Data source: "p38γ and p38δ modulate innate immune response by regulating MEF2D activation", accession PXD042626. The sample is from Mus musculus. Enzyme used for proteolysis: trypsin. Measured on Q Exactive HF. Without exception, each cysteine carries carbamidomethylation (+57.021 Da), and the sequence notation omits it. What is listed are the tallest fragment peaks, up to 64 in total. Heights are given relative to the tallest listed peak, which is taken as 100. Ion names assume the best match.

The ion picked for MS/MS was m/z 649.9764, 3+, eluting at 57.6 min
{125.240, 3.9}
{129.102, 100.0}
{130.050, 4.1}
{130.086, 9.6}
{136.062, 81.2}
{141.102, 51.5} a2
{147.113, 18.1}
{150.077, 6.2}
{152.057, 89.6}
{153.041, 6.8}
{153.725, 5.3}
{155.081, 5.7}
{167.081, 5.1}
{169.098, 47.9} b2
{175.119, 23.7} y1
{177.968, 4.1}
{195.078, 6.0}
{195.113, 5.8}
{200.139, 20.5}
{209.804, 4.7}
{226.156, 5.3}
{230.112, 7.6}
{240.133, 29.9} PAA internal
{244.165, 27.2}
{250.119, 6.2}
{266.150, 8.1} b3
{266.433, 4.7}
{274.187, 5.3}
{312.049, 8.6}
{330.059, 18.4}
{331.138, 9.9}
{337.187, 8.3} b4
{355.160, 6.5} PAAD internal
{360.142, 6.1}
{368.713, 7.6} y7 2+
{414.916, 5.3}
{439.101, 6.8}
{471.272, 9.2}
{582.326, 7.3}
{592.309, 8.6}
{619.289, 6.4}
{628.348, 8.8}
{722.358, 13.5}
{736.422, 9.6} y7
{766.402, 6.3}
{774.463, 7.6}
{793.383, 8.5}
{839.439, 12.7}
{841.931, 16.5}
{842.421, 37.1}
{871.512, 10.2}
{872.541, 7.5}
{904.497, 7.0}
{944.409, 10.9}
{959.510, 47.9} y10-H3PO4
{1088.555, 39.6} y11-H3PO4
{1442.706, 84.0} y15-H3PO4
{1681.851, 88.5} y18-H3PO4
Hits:
- APPAAPAADEPGS[Phospho]PGGPPRR | good, 90%
Modifications: phosphorylation on S13; Molecular formula: C80H127N26O29P; Calculated monoisotopic mass: 1946.9000 Da; Error: +3.8 ppm; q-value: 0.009; Organism: Mus musculus; Neutral mass: 1946.907 Da